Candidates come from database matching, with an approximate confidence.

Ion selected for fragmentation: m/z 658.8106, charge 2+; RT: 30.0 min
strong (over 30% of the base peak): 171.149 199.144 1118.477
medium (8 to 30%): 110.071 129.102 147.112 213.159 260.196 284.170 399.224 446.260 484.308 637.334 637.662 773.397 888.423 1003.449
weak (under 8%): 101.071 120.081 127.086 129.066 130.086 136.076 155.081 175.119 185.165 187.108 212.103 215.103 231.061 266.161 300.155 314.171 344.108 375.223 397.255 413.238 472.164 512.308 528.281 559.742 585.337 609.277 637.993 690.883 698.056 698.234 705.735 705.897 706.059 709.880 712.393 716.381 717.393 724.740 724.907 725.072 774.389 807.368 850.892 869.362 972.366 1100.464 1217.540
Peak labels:
147.112 y1 +K
284.170 y2 +H
397.255 y3 +L
585.337 y5 +TS
716.381 y6 +M
773.397 y7 +G
888.423 y8 +D
1003.449 y9 +D
1118.477 y10 +D
559.742 y10^2
1217.540 y11 +V
609.277 y11^2
199.144 b2 +VV
314.171 b3 +D
129.102 y1-18
130.086 y1-17
266.161 y2-18
1100.464 y10-18
171.149 a2
187.108 int(VD-28)
215.103 int(VD)
231.061 int(DD)
110.071 imm(H)
Sequence: VVDDDGMTSLHK
Confidence: near certain, 99%
Modifications: none
Theoretical neutral mass: 1315.6078 Da
Explained intensity: 61%
Taxon: Homo sapiens
Measured neutral mass: 1315.607 Da

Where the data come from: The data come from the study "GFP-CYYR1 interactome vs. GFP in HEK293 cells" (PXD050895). Sample from Homo sapiens. Sample conditions: strain: HEK293; material: cell lysate; extract: GFP-Trap affinity pull-down. The protease used was trypsin. Instrument = Q Exactive HF-X; fragmentation = HCD.